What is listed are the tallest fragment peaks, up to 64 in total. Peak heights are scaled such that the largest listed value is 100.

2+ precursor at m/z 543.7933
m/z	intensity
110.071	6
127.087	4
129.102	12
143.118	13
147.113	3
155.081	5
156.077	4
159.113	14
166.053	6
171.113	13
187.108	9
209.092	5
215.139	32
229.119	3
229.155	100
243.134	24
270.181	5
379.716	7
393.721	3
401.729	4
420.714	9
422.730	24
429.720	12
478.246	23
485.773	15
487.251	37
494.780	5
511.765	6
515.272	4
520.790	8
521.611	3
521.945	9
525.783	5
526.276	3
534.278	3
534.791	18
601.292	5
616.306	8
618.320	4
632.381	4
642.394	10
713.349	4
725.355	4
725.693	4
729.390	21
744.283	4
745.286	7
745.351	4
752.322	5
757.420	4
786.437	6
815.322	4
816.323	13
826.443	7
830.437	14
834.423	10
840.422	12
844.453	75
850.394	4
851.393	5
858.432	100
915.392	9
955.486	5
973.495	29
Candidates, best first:
- LESDRKEPL | 99%
Mods: none; Matched intensity: 67%; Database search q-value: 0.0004; Protein match: Carbamoyl-phosphate synthase [ammonia], mitochondrial (CPS1, P31327); Species: Homo sapiens; Measured neutral mass: 1085.572 Da; Stretches of unproven order: none
Fragment annotation: 229.155 = y2; 642.394 = y5; 757.420 = y6; 844.453 = y7; 422.730 = y7²⁺; 973.495 = y8; 487.251 = y8²⁺; 243.134 = b2; 601.292 = b5; 729.390 = b6; 858.432 = b7; 429.720 = b7²⁺; 955.486 = b8; 478.246 = b8²⁺; 826.443 = y7-H2O; 840.422 = b7-H2O; 420.714 = b7-H2O²⁺; 215.139 = a2; 830.437 = a7; 534.791 = precursor-H2O²⁺

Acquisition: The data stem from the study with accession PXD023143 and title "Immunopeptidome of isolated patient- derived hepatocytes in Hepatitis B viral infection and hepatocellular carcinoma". Origin (species): Homo sapiens. Recorded for this sample: extract: HLA-I bound peptides (immunoprecipitation). These are peptides measured without any protease digest. MS2 spectra: HCD, acquired on Orbitrap Fusion Lumos.